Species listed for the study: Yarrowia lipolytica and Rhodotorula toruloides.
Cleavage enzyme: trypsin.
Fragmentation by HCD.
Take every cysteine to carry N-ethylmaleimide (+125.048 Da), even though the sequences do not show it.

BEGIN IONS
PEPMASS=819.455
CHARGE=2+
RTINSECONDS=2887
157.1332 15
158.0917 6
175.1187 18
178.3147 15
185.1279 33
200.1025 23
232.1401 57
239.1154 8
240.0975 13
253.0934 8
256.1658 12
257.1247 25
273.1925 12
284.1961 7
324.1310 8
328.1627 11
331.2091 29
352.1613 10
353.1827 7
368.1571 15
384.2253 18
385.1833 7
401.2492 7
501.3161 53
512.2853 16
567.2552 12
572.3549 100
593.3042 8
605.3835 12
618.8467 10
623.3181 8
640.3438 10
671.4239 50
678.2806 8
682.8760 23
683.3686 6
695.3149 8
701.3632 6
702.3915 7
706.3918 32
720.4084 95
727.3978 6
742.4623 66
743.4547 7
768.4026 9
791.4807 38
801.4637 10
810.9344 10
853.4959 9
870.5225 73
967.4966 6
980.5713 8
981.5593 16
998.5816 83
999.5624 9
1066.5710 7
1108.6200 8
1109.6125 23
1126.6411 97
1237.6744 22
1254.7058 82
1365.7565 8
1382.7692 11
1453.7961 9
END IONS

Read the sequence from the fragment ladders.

Since the precursor at m/z 819.455 has charge 2+, its neutral mass is 1636.895 Da.

y ions read from the C-terminal end; the starting point is water plus a proton (19.018):
y1 175.1187: +156.1009 = R
y2 232.1401: +57.0214 = G
y3 331.2091: +99.0690 = V
y5 501.3161: +170.1070 = tentatively A + V, or G + L/I, order unknown
y6 572.3549: +71.0388 = A
y7 671.4239: +99.0690 = V
y8 742.4623: +71.0384 = A
y9 870.5225: +128.0602 = Q
y10 998.5816: +128.0591 = Q
y11 1126.6411: +128.0595 = Q
y12 1254.7058: +128.0647 = Q
y13 1382.7692: +128.0634 = Q
y14 1453.7961: +71.0269 = A
Final y -> MH+: 184.11 = tentatively A + L/I, order unknown

b ions: N-terminus first, starting mass one proton (1.007):
b2 185.1279: +184.1206 = tentatively A + L/I, order unknown
b3 256.1658: +71.0379 = A
b4 384.2253: +128.0595 = Q
b5 512.2853: +128.0600 = Q
b6 640.3438: +128.0585 = Q
b7 768.4026: +128.0588 = Q
b9 967.4966: +199.0940 = tentatively A + Q, order unknown
b10 1066.5710: +99.0744 = V

That gives {184.1206}AQQQQQAVA{170.1070}VGR; these steps do not settle the rest.

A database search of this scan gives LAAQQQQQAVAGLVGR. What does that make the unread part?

- LA: calculated 184.121, observed 184.1206
- GL: calculated 170.106, observed 170.1070
Peptide mass: 1636.901 Da (calculated).

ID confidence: very strong
Peaks accounted for:
mz,ion
157.1332,a2
158.0917,y1-NH3
175.1187,y1
185.1279,b2
200.1025,AQ internal
232.1401,y2
256.1658,b3
257.1247,QQ internal
328.1627,AQQ internal
331.2091,y3
384.2253,b4
385.1833,QQQ internal
501.3161,y5
512.2853,b5
572.3549,y6
623.3181,b6-NH3
640.3438,b6
671.4239,y7
683.3686,y13-NH3²⁺
727.3978,y14²⁺
742.4623,y8
768.4026,b7
810.9344,prec-NH3²⁺
853.4959,y9-NH3
870.5225,y9
967.4966,b9
981.5593,y10-NH3
998.5816,y10
1066.5710,b10
1109.6125,y11-NH3
1126.6411,y11
1237.6744,y12-NH3
1254.7058,y12
1382.7692,y13
1453.7961,y14